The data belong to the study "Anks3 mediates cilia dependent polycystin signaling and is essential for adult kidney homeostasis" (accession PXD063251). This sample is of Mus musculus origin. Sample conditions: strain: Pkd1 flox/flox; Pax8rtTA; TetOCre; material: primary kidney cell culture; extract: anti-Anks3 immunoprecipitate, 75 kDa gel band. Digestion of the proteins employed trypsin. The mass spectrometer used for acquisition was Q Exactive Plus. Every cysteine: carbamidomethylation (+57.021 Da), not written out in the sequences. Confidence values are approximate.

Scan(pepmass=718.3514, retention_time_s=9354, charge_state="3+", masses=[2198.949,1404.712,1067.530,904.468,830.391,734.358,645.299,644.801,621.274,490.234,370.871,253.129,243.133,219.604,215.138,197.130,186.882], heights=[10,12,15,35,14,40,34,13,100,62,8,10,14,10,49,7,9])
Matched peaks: 490.234 (y5), 621.274 (y6 +M), 734.358 (y7 +I), 904.468 (y9 +GL), 1067.530 (y10 +Y), 1404.712 (y13 +VHT), 243.133 (b2 +EL), 830.391 (b7-H2O), 644.801 (b11-H2O^2), 215.138 (a2)
Best candidate: ELMTHHVHTYGLIMGGSNR
Match confidence: 0.90
PTMs: none
Monoisotopic mass: 2152.0306 Da
Explained intensity: 80%
Backbone bonds with an ion: 7 of 18
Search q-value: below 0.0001
Protein: ATP-dependent RNA helicase DDX18 (Ddx18, Q8K363)
Location: 263-281
Taxon: Mus musculus
Precursor neutral mass: 2152.032 Da